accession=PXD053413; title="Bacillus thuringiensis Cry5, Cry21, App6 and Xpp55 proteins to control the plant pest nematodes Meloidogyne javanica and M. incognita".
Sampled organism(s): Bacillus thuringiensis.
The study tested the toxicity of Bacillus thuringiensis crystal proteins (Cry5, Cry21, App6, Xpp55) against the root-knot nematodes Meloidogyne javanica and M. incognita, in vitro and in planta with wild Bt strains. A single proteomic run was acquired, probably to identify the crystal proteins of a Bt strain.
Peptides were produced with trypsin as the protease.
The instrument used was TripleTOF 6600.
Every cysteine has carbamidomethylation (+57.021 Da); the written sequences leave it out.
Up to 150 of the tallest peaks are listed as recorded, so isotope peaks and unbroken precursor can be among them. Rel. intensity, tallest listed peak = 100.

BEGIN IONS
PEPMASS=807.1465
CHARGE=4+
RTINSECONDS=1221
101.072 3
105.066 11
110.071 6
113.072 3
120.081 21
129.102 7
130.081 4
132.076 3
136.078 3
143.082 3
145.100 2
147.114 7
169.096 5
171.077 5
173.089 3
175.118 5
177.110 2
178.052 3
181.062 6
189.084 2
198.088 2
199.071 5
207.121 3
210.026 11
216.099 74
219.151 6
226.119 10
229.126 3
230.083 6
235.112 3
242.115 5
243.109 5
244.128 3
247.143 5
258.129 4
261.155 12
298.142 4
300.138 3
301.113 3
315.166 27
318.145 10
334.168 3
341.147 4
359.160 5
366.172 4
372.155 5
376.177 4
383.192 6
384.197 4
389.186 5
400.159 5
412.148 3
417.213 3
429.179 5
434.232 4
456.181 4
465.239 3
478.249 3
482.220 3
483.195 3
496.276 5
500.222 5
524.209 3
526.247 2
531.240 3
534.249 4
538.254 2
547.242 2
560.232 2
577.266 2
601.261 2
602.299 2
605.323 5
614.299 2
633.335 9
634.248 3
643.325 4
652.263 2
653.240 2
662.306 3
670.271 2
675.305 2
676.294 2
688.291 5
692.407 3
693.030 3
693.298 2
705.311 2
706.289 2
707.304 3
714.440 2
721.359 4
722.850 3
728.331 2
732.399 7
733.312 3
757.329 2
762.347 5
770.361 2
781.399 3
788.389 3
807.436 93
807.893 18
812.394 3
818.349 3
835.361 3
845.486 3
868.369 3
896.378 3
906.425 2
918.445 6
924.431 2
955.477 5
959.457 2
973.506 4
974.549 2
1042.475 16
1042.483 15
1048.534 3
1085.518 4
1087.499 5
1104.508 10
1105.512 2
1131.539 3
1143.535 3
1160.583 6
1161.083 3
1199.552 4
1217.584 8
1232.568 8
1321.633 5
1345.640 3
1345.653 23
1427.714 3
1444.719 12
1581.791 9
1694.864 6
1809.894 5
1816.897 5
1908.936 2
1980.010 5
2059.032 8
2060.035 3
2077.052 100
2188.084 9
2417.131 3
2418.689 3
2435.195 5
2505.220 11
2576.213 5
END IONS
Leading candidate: SQVFSTAADNQPAVDIHVLQGERPMSADNK, probability 0.99
PTMs: none
Calculated monoisotopic mass: 3224.5520 Da
Matched intensity: 51%
Organism: Bacillus thuringiensis
Precursor neutral mass: 3224.557 Da
Stretches of unproven order: S1-Q2, F4-T6, D9-Q11, G21-E22, P24-M25, S26-A27
Annotation: immonium Q at 101.072; immonium H at 110.071; immonium F at 120.081; y(1)-H2O+ at 129.102; internal AA at 143.082; y(1)+ at 147.114; internal PA at 169.096; b(2)-H2O+ at 198.088; b(2)-NH3+ at 199.071; b(2)+ at 216.099; internal VF-CO at 219.151; internal QP at 226.119; internal NQ at 243.109; y(2)-NH3+ at 244.128; internal VF at 247.143; y(2)+ at 261.155; b(3)-NH3+ at 298.142; internal ADN at 301.113; b(3)+ at 315.166; y(3)-NH3+ at 359.160; y(3)+ at 376.177; internal PAVD at 383.192; internal PAVDI at 496.276; y(5)+ at 534.249; internal PAVDIH at 633.335; y(19)+++ at 693.030; b(7)+ at 721.359; y(7)+ at 762.347; y(8)+ at 918.445; y(10)-NH3+ at 1087.499; y(10)+ at 1104.508; y(10)+ isotope at 1105.512; y(22)++ at 1217.584; y(11)+ at 1232.568; y(12)+ at 1345.653; y(13)-NH3+ at 1427.714; y(13)+ at 1444.719; y(14)+ at 1581.791; y(15)+ at 1694.864; y(16)+ at 1809.894; y(17)+ at 1908.936; y(18)+ at 1980.010; y(19)-H2O+ at 2059.032; y(19)-H2O+ isotope at 2060.035; y(19)+ at 2077.052; y(20)-NH3+ at 2188.084; y(22)-NH3+ at 2417.131; y(23)+ at 2505.220; y(24)+ at 2576.213